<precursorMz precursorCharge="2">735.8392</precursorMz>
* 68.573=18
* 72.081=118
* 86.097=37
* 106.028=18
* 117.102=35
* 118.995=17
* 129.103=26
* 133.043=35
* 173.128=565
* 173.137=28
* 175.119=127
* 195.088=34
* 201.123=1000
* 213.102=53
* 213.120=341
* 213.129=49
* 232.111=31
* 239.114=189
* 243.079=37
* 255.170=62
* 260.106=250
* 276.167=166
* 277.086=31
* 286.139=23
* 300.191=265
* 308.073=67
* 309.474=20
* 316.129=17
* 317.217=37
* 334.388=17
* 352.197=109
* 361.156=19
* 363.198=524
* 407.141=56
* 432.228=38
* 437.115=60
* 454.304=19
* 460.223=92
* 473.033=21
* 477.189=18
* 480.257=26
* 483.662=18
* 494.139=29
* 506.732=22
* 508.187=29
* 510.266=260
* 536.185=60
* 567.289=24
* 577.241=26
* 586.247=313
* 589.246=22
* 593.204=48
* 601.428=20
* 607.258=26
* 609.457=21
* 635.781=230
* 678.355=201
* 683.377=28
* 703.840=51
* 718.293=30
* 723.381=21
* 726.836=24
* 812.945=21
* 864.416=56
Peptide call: TVVC(cam)M(ox)EGPAFSTR
ID confidence: 99%
Other possibilities: nothing close
Theoretical neutral mass: 1469.6643 Da | Error: -0.3 ppm | Bond coverage: 9 of 12 | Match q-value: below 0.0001 | From protein: S-methyl-5'-thioadenosine phosphorylase (CNAG_00165, J9VDD8) | Protein's organism: Cryptococcus neoformans | Residues whose order the peaks leave open: T1-V2, E6-G7, P8-A9
Peaks accounted for:
ion	m/z
y1	175.119
y2	276.167
y3	363.198
y4	510.266
y6	678.355
y8	864.416
y10^2	586.247
y11^2	635.781
b2	201.123
b3	300.191
b4	460.223
b5	607.258
y10-18^2	577.241
b5-18	589.246
b6-18	718.293
a2	173.128
a4	432.228
parent-64^2	703.840
parent-18^2	726.836
int VC(cam)-28	232.111
int VC(cam)	260.106
int M(ox)E	277.086
int C(cam)M(ox)	308.073
int VC(cam)M(ox)	407.141
int C(cam)M(ox)E	437.115
int C(cam)M(ox)EG	494.139
int VC(cam)M(ox)E	536.185
imm. V	72.081
imm. C(cam)	133.043

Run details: Sample: Cryptococcus neoformans VNI. Experimental condition: strain: clinical isolate 2807 (VNI); material: cytoplasmic protein extract of yeast cells; medium: minimal medium. Proteolytic enzyme: trypsin. Acquisition was done on Q Exactive HF.